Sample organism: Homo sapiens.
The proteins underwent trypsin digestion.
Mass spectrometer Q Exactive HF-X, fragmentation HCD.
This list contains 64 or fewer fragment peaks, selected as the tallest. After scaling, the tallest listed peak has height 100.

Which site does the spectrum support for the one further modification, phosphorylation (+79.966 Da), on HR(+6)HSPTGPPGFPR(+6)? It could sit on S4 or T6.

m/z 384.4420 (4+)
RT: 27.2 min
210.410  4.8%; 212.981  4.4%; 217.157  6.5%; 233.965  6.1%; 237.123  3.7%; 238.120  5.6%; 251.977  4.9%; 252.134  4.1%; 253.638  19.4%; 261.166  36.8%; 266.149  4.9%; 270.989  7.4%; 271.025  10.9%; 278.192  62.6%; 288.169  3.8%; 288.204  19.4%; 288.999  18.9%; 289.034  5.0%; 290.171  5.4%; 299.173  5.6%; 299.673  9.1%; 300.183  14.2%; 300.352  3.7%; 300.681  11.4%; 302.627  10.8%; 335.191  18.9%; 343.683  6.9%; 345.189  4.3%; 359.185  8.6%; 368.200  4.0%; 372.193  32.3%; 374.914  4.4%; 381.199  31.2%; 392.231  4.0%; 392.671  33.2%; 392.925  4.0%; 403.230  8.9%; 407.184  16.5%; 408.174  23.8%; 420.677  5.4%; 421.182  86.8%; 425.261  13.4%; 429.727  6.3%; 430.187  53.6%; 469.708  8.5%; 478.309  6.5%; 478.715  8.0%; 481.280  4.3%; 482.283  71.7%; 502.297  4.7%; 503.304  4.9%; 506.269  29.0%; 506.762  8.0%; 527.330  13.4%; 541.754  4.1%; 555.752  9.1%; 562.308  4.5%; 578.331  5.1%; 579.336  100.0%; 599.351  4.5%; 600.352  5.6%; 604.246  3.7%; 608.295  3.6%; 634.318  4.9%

The answer is S4, corresponding to HR(+6)HS(ph)PTGPPGFPR(+6). Fits S4, not T6: b(4) 2+ at 302.627 and b(4) at 604.246.

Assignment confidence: secure, 99%
Labelled peaks:
* 278.192 = y(2)
* 425.261 = y(3)
* 482.283 = y(4)
* 579.336 = y(5)
* 290.171 = y(5) 2+
* 604.246 = b(4)
* 302.627 = b(4) 2+
* 430.187 = b(7) 2+
* 478.715 = b(8) 2+
* 555.752 = b(10) 2+
* 261.166 = y(2)-NH3
* 562.308 = y(5)-NH3
* 506.269 = b(4)-H3PO4
* 253.638 = b(4)-H3PO4 2+
* 392.671 = b(6)-H2O 2+
* 381.199 = b(7)-H3PO4 2+
* 421.182 = b(7)-H2O 2+
* 429.727 = b(8)-H3PO4 2+
* 469.708 = b(8)-H2O 2+
* 506.762 = b(10)-H3PO4 2+
* 252.134 = int GPP